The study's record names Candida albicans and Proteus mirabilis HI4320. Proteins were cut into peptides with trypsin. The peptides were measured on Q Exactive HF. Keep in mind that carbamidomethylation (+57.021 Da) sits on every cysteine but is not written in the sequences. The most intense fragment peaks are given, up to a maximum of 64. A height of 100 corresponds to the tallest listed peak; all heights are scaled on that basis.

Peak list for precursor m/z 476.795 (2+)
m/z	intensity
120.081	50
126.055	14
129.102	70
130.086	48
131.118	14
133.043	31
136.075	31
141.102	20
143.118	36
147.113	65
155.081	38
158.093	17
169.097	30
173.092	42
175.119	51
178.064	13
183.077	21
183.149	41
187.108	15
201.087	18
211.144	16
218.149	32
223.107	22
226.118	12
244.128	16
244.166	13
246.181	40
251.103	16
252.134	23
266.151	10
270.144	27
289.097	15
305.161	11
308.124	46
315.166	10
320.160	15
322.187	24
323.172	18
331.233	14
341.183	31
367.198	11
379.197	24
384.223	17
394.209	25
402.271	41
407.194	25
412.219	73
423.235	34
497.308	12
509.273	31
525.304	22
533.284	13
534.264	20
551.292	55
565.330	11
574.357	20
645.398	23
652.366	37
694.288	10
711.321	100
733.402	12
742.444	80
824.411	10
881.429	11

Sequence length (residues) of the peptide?
Number of residues: 10.

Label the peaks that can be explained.
m/z 147.113: y1
m/z 218.149: y2
m/z 331.233: y3
m/z 402.271: y4
m/z 574.357: y6
m/z 645.398: y7
m/z 742.444: y8
m/z 211.144: b2
m/z 129.102: y1-H2O
m/z 130.086: y1-NH3
m/z 183.149: a2
m/z 226.118: int ATA-H2O
m/z 244.128: int ATA
m/z 252.134: int PAT-H2O
m/z 266.151: int PPA
m/z 270.144: int PAT
m/z 315.166: int ATAA
m/z 341.183: int PATA
m/z 367.198: int PPAT
m/z 412.219: int PATAA
m/z 509.273: int PPATAA
m/z 525.304: int PATAAI

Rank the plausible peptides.
IPPATAAIAK
Conf.: 0.99
Alternative assignments: n/a

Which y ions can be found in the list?
y1, y2, y3, y4, y6, y7 and y8.

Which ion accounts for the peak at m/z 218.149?
The ion y2 gives the peak at m/z 218.149; it corresponds to the last 2 residues (AK), charge 1+.

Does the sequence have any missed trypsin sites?
None were missed.

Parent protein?
Nickel/di-oligopepetide ABC transporter, substrate-binding protein (yntA, B4EXB5, Proteus mirabilis), residues 232 to 241.